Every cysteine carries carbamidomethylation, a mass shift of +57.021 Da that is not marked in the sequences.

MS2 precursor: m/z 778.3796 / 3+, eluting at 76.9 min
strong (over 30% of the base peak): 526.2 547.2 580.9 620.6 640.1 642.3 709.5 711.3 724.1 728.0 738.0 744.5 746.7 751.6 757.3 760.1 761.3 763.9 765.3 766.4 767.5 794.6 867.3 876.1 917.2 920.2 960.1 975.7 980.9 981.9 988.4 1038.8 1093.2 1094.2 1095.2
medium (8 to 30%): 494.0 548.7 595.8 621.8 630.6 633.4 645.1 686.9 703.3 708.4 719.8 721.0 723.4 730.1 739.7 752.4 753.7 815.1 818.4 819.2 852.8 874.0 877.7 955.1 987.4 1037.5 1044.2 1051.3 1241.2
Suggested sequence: LAMQEFM(ox)ILPVGATSFSEAM(ox)K, probability 0.65 / LAM(ox)QEFMILPVGATSFSEAM(ox)K, probability 0.30
Measured neutral mass: 2332.117 Da
Labelled peaks, taking the likeliest candidate:
ion	m/z
y4	494.0
y5	580.9
y6	728.0
y7	815.1
y10	1044.2
y12++	620.6
b6	719.8
b9	1093.2
b10++	595.8
b11++	645.1
b13++	709.5
b14++	760.1
b17++	920.2
b20++	1094.2

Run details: Protein cleavage by trypsin. The method of fragmentation was CID. Fragment tolerance: 0.5 m/z.